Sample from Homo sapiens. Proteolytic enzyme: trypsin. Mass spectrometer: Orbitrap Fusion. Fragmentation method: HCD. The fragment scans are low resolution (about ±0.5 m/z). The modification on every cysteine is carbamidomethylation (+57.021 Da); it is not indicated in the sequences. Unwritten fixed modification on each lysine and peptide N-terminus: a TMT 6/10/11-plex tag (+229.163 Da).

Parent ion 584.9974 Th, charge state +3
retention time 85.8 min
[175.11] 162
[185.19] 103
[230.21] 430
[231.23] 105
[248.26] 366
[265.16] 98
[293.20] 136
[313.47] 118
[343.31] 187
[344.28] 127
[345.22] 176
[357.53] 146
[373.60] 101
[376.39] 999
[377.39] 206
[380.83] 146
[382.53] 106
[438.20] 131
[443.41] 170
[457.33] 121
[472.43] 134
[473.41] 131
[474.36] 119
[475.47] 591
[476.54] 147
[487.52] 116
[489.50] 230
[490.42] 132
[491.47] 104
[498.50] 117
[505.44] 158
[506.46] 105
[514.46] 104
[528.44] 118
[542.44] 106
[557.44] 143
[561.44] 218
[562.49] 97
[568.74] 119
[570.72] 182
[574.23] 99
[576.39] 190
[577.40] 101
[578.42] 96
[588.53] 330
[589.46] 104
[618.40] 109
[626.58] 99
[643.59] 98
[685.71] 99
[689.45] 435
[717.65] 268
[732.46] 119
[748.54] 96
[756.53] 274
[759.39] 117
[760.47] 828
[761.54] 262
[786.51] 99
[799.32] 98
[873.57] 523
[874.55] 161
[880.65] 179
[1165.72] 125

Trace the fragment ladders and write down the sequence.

The neutral mass is 1751.970 Da for the 3+ precursor at m/z 584.9974.

y ions in order from the C-terminus, measured from water plus a proton (19.018):
y1 376.39: +357.37 = K(+229.16)
y2 475.47: +99.08 = V
y3 588.53: +113.06 = L/I
y4 717.65: +129.12 = E
y5 880.65: +163.00 = Y
From the last y ion up to MH+: 872.33 = an unassigned stretch

Here is the b series, read from the N-terminus and starting from a proton (1.007):
b1 345.22: +344.21 = D with the terminal +229.16
b3 561.44: +216.22 = a mass that would fit D + T, or E + S
b5 760.47: +199.03 = a mass that would fit A + Q
b6 873.57: +113.10 = L/I
b8 1165.72: +292.15 = a mass that would fit E + Y
How far from the last b ion to MH+ minus water? 569.25 = an unassigned stretch

So far the sequence reads D[gap 216.22][gap 199.03]LYELVK, with masses in place of the unread parts. Leu and Ile weigh the same, so both are written L.

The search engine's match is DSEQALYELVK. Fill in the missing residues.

216.22: SE, 216.075 by calculation
199.03: QA, 199.096 by calculation
Calculated mass 1751.971 Da; observed 1751.970 Da.

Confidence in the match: 99%
Peak labels: 345.22 b1 | 376.39 y1 | 377.39 y1+i | 380.83 b5^2 | 475.47 y2 | 476.54 y2+i | 561.44 b3 | 562.49 b3+i | 588.53 y3 | 589.46 y3+i | 689.45 b4 or b10^2 | 717.65 y4 | 760.47 b5 | 761.54 b5+i | 873.57 b6 | 874.55 b6+i | 880.65 y5 | 1165.72 b8